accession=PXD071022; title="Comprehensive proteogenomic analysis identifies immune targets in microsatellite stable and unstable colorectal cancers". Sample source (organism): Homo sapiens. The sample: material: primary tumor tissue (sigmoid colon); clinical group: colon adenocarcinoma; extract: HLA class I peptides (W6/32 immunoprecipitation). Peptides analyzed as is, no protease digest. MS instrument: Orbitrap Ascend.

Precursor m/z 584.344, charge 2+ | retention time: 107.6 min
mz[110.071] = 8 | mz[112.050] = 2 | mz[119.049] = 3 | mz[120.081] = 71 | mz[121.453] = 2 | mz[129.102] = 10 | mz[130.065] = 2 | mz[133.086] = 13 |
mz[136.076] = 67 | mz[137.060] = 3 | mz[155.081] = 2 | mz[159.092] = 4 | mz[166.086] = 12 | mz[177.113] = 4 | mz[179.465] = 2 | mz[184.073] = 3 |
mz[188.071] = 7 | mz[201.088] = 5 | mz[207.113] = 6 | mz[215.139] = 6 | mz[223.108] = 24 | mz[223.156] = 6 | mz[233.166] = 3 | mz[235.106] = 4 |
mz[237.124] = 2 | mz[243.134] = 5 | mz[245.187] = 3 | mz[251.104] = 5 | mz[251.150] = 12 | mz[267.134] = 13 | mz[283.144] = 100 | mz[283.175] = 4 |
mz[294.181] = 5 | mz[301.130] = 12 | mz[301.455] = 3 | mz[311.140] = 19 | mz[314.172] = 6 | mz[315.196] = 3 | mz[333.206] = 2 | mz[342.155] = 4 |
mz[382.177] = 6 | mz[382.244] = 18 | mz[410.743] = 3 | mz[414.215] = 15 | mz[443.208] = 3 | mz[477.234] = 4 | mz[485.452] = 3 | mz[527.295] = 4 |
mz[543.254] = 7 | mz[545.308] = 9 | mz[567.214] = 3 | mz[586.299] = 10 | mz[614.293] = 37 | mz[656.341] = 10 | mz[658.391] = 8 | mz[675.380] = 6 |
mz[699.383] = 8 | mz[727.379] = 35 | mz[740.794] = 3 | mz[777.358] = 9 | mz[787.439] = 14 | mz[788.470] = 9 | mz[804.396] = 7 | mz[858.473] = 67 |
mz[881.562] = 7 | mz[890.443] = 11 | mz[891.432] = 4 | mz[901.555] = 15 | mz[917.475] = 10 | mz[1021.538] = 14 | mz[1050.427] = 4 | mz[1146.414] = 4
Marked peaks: 166.086 y1 +F, 267.134 y2 +T, 675.380 b6, 788.470 b7 +L, 901.555 b8 +L, 120.081 imm. F
Best match: KFISQALLTF
Confidence: good, 90%
Alternative assignments: none close
Modified residues: none | Molecular formula: C57H90N12O14 | Calculated mass: 1166.6699 Da | Matched intensity: 15% | Cleavages seen: 4 of 9 | Taxon: Homo sapiens
Probable second peptide in the scan: FYAELYHII, charge 2, m/z 584.81; its peaks: 245.187 y2, 311.140 b2, 382.177 b3, 382.244 y3, 545.308 y4, 658.391 y5, 787.439 y6, 858.473 y7, 1021.538 y8